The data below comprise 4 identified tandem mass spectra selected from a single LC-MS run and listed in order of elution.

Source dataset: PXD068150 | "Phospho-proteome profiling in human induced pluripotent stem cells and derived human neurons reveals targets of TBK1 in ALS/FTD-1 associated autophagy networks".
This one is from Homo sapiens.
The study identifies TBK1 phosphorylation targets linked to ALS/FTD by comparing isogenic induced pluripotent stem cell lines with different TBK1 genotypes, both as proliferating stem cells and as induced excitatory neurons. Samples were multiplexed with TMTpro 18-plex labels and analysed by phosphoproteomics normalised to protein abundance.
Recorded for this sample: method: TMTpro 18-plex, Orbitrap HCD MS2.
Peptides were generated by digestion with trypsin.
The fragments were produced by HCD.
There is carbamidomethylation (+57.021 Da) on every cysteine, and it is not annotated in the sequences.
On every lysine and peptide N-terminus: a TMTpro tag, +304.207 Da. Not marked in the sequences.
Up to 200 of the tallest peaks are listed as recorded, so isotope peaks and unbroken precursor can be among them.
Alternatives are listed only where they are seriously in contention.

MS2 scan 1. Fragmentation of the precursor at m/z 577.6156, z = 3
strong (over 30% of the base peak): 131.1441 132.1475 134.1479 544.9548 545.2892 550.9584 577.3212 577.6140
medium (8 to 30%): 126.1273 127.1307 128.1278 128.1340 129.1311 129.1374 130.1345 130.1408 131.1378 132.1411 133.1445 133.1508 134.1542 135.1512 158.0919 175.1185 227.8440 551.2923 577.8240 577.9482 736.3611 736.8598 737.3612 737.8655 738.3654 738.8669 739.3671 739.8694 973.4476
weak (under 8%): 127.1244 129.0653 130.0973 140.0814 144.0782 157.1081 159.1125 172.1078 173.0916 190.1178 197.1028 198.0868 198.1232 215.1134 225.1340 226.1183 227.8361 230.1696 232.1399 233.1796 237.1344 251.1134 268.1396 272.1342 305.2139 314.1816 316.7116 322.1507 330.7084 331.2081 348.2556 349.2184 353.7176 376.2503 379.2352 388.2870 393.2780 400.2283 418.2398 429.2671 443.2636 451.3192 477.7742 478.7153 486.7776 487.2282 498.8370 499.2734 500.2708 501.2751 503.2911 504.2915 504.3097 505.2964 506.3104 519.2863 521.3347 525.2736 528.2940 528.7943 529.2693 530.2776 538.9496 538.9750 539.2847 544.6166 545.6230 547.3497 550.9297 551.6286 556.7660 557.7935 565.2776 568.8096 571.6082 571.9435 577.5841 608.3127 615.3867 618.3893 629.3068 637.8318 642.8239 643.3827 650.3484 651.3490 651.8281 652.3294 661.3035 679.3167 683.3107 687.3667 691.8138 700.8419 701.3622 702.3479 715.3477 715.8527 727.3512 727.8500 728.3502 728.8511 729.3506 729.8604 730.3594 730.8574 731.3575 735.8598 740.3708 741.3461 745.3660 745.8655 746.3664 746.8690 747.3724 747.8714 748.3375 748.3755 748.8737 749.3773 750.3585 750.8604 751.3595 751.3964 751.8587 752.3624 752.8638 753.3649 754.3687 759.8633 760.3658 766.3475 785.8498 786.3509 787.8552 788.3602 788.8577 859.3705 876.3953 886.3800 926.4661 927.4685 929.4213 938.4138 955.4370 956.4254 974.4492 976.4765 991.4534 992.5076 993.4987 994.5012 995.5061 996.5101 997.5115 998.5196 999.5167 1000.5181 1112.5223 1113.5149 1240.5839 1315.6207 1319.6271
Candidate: AQRPQS[+79.9663]CTSVGR, 99%
Molecular formula: C60[13C]7H117N22[15N]2O25PS | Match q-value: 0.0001 | Order taken from the database: S9-V10
Assigned peaks:
m/z 126.13: tag reporter
m/z 127.12: tag reporter
m/z 127.13: tag reporter
m/z 128.13: tag reporter
m/z 128.13: tag reporter
m/z 129.13: tag reporter
m/z 129.14: tag reporter
m/z 130.13: tag reporter
m/z 130.14: tag reporter
m/z 131.14: tag reporter
m/z 131.14: tag reporter
m/z 132.14: tag reporter
m/z 132.15: tag reporter
m/z 133.14: tag reporter
m/z 133.15: tag reporter
m/z 134.15: tag reporter
m/z 134.15: tag reporter
m/z 135.15: tag reporter
m/z 157.11: y1-H2O
m/z 158.09: y1-NH3
m/z 175.12: y1
m/z 198.12: int. PQ-CO
m/z 215.11: y2-NH3
m/z 226.12: int. PQ
m/z 232.14: y2
m/z 305.21: cleaved tag
m/z 314.18: y3-NH3
m/z 330.71: b3^2
m/z 331.21: b3^2+i
m/z 348.26: a1
m/z 376.25: b1
m/z 379.24: b4^2
m/z 400.23: y4-H2O
m/z 418.24: y4
m/z 443.26: b5^2
m/z 477.77: b6-H3PO4^2
m/z 487.23: y9-H3PO4^2
m/z 501.28: y5-H2O
m/z 504.31: b2
m/z 519.29: y5
m/z 544.95: precursor-H3PO4^3
m/z 545.29: precursor-H3PO4^3+i
m/z 545.62: precursor-H3PO4^3+2i
m/z 557.79: b7-H3PO4^2
m/z 565.28: y10-H3PO4^2
m/z 571.61: precursor-H2O^3
m/z 571.94: precursor-H2O^3+i
m/z 577.61: precursor^3
m/z 577.95: precursor^3+i
m/z 608.31: b8-H3PO4^2
m/z 629.31: y11-H3PO4^2
m/z 643.38: b3-NH3
m/z 651.83: b9-H3PO4^2
m/z 652.33: b9-H3PO4^2+i
m/z 661.30: y6-H2O
m/z 679.32: y6
m/z 691.81: b9-H2O^2
m/z 701.36: b10-H3PO4^2
m/z 741.35: b10-H2O^2
m/z 748.34: y7-H3PO4
m/z 750.36: b10^2
m/z 750.86: b10^2+i
m/z 751.36: b10^2+2i
m/z 751.86: b10^2+3i
m/z 876.40: y8-H3PO4
m/z 973.45: y9-H3PO4
m/z 974.45: y9-H3PO4+i

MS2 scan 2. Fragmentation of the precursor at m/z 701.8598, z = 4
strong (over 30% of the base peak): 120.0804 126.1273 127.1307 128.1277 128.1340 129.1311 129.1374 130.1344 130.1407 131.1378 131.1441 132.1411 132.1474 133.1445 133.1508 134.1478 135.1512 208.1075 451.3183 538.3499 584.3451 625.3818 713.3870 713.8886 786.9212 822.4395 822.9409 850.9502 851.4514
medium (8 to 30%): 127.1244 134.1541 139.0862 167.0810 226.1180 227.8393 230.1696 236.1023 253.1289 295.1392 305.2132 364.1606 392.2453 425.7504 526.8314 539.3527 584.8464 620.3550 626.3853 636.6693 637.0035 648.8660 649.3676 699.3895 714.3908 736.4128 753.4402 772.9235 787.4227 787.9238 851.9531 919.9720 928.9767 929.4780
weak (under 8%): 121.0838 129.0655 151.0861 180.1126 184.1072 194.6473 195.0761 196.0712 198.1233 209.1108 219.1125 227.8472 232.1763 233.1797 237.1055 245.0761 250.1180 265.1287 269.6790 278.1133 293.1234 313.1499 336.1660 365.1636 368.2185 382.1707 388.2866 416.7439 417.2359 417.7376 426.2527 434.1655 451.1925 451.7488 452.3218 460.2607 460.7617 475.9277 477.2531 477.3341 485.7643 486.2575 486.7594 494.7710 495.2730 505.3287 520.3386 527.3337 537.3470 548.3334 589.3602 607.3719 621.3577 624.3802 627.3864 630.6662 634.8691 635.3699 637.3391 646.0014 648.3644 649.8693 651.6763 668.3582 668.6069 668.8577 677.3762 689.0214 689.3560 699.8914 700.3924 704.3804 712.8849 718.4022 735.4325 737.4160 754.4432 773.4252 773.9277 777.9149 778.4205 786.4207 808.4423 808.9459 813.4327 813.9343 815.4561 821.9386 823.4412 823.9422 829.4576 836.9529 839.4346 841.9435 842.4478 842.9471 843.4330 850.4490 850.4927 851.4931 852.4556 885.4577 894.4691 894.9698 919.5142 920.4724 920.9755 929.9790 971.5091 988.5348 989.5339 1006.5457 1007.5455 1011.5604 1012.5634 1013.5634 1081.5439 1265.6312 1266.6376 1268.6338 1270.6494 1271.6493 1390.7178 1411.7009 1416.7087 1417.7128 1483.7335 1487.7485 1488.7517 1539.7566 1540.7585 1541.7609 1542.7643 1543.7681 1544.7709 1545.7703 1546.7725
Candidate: SIDKDEEFAGSS[+79.9663]PQSSK, 95%
Molecular formula: C99[13C]21H194N23[15N]6O44P | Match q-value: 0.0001 | Order taken from the database: none
Assigned peaks:
m/z 120.08: immonium F
m/z 121.08: immonium F+i
m/z 126.13: tag reporter
m/z 127.12: tag reporter
m/z 127.13: tag reporter
m/z 128.13: tag reporter
m/z 128.13: tag reporter
m/z 129.07: int. AG
m/z 129.13: tag reporter
m/z 129.14: tag reporter
m/z 130.13: tag reporter
m/z 130.14: tag reporter
m/z 131.14: tag reporter
m/z 131.14: tag reporter
m/z 132.14: tag reporter
m/z 132.15: tag reporter
m/z 133.14: tag reporter
m/z 133.15: tag reporter
m/z 134.15: tag reporter
m/z 134.15: tag reporter
m/z 135.15: tag reporter
m/z 198.12: int. PQ-CO
m/z 219.11: int. FA
m/z 226.12: int. PQ
m/z 245.08: int. DE
m/z 269.68: y2^2
m/z 295.14: int. PQS-H2O
m/z 305.21: cleaved tag
m/z 313.15: int. PQS
m/z 368.22: y4-H2O^2
m/z 392.25: b1
m/z 416.74: y5-H2O^2
m/z 417.24: y5-NH3^2
m/z 417.74: y5-NH3^2+i
m/z 425.75: y5^2
m/z 426.25: y5^2+i
m/z 451.32: y1
m/z 452.32: y1+i
m/z 460.26: y6-H3PO4^2
m/z 460.76: y6-H3PO4^2+i
m/z 477.33: a2
m/z 505.33: b2
m/z 520.34: y2-H2O
m/z 526.83: b4^2
m/z 527.33: b4^2+i
m/z 538.35: y2
m/z 539.35: y2+i
m/z 548.33: int. DK
m/z 584.35: b5^2
m/z 584.85: b5^2+i
m/z 607.37: y3-H2O
m/z 620.36: b3
m/z 621.36: b3+i
m/z 625.38: y3
m/z 626.39: y3+i
m/z 627.39: y3+2i
m/z 648.87: b6^2
m/z 649.37: b6^2+i
m/z 649.87: b6^2+2i
m/z 677.38: int. KDE
m/z 704.38: b7-H2O^2
m/z 713.39: b7^2
m/z 713.89: b7^2+i
m/z 714.39: b7^2+2i
m/z 735.43: y4-H2O
m/z 736.41: y4-NH3
m/z 737.42: y4-NH3+i
m/z 753.44: y4
m/z 754.44: y4+i
m/z 777.91: b8-H2O^2
m/z 778.42: b8-H2O^2+i
m/z 786.92: b8^2
m/z 787.42: b8^2+i
m/z 787.92: b8^2+2i
m/z 813.43: b9-H2O^2
m/z 813.93: b9-H2O^2+i
m/z 822.44: b9^2
m/z 822.94: b9^2+i
m/z 823.44: b9^2+2i
m/z 823.94: b9^2+3i
m/z 841.94: b10-H2O^2
m/z 842.45: b10-H2O^2+i
m/z 842.95: b10-H2O^2+2i
m/z 850.49: y5
m/z 850.95: b10^2
m/z 851.45: b10^2+i
m/z 851.49: y5+i
m/z 851.95: b10^2+2i
m/z 852.46: b10^2+3i
m/z 885.46: b11-H2O^2
m/z 894.47: b11^2
m/z 894.97: b11^2+i
m/z 919.51: y6-H3PO4
m/z 928.98: b12-H3PO4^2
m/z 929.48: b12-H3PO4^2+i
m/z 929.98: b12-H3PO4^2+2i
m/z 1006.55: y7-H3PO4
m/z 1539.76: y12-H3PO4

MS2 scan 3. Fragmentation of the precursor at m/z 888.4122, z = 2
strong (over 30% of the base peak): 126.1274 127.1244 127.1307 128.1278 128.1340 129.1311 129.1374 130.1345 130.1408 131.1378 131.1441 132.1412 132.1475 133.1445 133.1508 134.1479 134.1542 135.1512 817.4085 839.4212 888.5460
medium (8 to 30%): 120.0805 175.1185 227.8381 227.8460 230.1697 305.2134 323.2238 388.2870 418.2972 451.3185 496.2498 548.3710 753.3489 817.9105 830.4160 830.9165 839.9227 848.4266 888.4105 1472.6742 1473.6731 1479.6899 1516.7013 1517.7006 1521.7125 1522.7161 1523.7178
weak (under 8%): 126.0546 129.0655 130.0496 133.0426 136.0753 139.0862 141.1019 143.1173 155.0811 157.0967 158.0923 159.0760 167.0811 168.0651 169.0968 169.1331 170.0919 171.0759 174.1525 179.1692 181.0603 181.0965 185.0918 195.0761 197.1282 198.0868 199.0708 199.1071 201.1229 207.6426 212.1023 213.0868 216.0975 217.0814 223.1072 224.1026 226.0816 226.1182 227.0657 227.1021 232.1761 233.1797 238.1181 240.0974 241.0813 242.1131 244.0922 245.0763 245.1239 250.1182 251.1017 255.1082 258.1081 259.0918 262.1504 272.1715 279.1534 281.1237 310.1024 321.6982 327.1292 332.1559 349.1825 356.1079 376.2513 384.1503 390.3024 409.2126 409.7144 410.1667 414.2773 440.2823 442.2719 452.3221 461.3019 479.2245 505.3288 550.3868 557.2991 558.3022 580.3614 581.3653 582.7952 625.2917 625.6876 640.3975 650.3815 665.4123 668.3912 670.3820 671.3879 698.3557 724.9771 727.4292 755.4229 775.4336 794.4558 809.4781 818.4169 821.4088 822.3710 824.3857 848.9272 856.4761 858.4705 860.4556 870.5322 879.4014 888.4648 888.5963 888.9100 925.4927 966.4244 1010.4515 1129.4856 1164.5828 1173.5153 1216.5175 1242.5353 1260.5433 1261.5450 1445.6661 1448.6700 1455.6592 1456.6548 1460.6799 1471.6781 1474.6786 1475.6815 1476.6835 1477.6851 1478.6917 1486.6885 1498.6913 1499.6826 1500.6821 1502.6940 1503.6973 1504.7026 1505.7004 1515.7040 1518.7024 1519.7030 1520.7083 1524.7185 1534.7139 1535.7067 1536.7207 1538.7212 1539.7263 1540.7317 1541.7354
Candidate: LSYSTS[+79.9663]QEFSSR, 85% / LSYST[+79.9663]SQEFSSR, 10%
Molecular formula: C67[13C]7H116N17[15N]2O29P | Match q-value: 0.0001 | Order taken from the database: none
Assigned peaks under the best match:
m/z 120.08: immonium F
m/z 126.13: tag reporter
m/z 127.12: tag reporter
m/z 127.13: tag reporter
m/z 128.13: tag reporter
m/z 128.13: tag reporter
m/z 129.13: tag reporter
m/z 129.14: tag reporter
m/z 130.13: tag reporter
m/z 130.14: tag reporter
m/z 131.14: tag reporter
m/z 131.14: tag reporter
m/z 132.14: tag reporter
m/z 132.15: tag reporter
m/z 133.14: tag reporter
m/z 133.15: tag reporter
m/z 134.15: tag reporter
m/z 134.15: tag reporter
m/z 135.15: tag reporter
m/z 136.08: immonium Y
m/z 158.09: y1-NH3
m/z 175.12: y1
m/z 245.12: y2-NH3
m/z 262.15: y2
m/z 305.21: cleaved tag
m/z 332.16: y3-NH3
m/z 349.18: y3
m/z 390.30: a1
m/z 418.30: b1
m/z 479.22: y4-NH3
m/z 496.25: y4
m/z 505.33: b2
m/z 625.29: y5
m/z 640.40: a3
m/z 650.38: b3-H2O
m/z 668.39: b3
m/z 727.43: a4
m/z 753.35: y6
m/z 755.42: b4
m/z 822.37: y7-H3PO4
m/z 839.42: precursor-H3PO4^2
m/z 839.92: precursor-H3PO4^2+i
m/z 856.48: b5
m/z 879.40: precursor-H2O^2
m/z 888.41: precursor^2
m/z 925.49: b6-H3PO4
m/z 1010.45: y9-H3PO4
m/z 1173.52: y10-H3PO4
m/z 1260.54: y11-H3PO4
m/z 1261.55: y11-H3PO4+i

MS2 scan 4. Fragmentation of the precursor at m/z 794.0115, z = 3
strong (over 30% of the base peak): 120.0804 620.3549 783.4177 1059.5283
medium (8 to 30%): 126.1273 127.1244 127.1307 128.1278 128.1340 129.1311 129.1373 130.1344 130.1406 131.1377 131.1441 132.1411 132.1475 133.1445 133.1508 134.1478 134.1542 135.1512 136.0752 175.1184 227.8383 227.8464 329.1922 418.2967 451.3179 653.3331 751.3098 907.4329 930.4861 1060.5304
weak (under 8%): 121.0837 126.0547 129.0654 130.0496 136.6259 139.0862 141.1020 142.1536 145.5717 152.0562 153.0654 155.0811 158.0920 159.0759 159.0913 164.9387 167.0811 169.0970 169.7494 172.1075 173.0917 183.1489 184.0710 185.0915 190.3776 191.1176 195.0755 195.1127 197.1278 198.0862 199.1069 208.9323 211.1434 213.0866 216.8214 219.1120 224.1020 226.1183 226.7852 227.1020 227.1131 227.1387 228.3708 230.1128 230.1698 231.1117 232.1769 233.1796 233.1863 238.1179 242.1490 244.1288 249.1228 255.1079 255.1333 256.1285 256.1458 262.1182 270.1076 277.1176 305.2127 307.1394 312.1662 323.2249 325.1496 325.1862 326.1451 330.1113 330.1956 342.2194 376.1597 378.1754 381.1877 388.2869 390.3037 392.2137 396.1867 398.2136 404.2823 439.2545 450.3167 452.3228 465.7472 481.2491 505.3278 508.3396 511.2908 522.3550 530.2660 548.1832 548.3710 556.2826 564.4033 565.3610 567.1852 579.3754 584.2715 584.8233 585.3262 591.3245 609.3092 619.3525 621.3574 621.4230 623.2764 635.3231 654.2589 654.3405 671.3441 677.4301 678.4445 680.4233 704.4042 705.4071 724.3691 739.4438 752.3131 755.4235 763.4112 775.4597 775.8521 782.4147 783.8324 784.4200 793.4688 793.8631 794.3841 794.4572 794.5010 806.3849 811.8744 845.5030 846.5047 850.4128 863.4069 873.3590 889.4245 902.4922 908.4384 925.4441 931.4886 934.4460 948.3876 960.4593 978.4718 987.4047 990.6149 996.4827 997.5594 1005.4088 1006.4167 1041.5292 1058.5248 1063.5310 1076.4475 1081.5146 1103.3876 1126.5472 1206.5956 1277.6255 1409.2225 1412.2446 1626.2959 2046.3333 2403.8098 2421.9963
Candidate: ISDYFEFAGGS[+79.9663]APGTS[+79.9663]PGR, 95%
Molecular formula: C93[13C]7H149N23[15N]2O38P2 | Order taken from the database: G9-A12, G14-S16, P17-G18
Assigned peaks:
m/z 120.08: immonium F
m/z 121.08: immonium F+i
m/z 126.13: tag reporter
m/z 127.12: tag reporter
m/z 127.13: tag reporter
m/z 128.13: tag reporter
m/z 128.13: tag reporter
m/z 129.07: int. AG
m/z 129.13: tag reporter
m/z 129.14: tag reporter
m/z 130.13: tag reporter
m/z 130.14: tag reporter
m/z 131.14: tag reporter
m/z 131.14: tag reporter
m/z 132.14: tag reporter
m/z 132.15: tag reporter
m/z 133.14: tag reporter
m/z 133.15: tag reporter
m/z 134.15: tag reporter
m/z 134.15: tag reporter
m/z 135.15: tag reporter
m/z 136.08: immonium Y
m/z 141.10: int. AP-CO
m/z 155.08: int. PG
m/z 158.09: y1-NH3
m/z 159.08: int. GT
m/z 169.10: int. AP
m/z 175.12: y1
m/z 191.12: int. FA-CO
m/z 219.11: int. FA
m/z 226.12: int. APG
m/z 238.12: int. PGT-H2O
m/z 249.12: int. FE-CO
m/z 256.13: int. PGT
m/z 277.12: int. FE
m/z 305.21: cleaved tag
m/z 312.17: y3-NH3
m/z 329.19: y3
m/z 330.20: y3+i
m/z 376.16: y7^2
m/z 390.30: a1
m/z 398.21: y4-H3PO4
m/z 418.30: b1
m/z 505.33: b2
m/z 556.28: y6-H3PO4
m/z 620.35: b3
m/z 621.36: b3+i
m/z 653.33: y7-H3PO4
m/z 654.26: y6
m/z 654.34: y7-H3PO4+i
m/z 724.37: y8-H3PO4
m/z 751.31: y7
m/z 752.31: y7+i
m/z 755.42: a4
m/z 783.42: b4
m/z 784.42: b4+i
m/z 902.49: a5
m/z 930.49: b5
m/z 931.49: b5+i
m/z 948.39: y10-H3PO4
m/z 1005.41: y11-H3PO4
m/z 1006.42: y11-H3PO4+i
m/z 1059.53: b6
m/z 1060.53: b6+i
m/z 1076.45: y12-H3PO4
m/z 1103.39: y11
m/z 1206.60: b7
m/z 1277.63: b8